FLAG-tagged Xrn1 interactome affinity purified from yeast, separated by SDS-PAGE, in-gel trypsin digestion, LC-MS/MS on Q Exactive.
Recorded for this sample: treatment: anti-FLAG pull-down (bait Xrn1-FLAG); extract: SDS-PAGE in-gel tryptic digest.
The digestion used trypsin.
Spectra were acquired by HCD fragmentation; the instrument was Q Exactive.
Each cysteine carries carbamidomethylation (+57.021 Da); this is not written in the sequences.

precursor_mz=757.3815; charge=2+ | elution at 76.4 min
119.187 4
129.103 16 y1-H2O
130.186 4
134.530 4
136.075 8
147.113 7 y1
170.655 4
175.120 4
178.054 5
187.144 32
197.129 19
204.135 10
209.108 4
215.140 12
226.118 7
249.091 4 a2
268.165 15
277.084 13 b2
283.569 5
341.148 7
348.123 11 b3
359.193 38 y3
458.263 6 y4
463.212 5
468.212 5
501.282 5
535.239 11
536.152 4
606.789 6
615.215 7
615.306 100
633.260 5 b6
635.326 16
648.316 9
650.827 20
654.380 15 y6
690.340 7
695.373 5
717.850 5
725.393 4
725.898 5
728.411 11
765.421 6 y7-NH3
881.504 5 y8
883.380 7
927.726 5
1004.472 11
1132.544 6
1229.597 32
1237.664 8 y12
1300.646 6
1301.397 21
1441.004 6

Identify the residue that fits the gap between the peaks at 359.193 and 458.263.
Peak-to-peak difference 99.070; matches valine (V), residue mass 99.068.

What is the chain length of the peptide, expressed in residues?
14 residues long.

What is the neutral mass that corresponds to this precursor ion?
Subtract 1.00728 from the m/z and multiply the result by 2: 1512.748 Da.

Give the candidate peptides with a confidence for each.
M[Oxidation]EADGLVQPVVPDK 99%

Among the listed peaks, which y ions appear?
y1, y3, y4, y6, y8 and y12.

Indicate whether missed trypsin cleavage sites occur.
None were missed.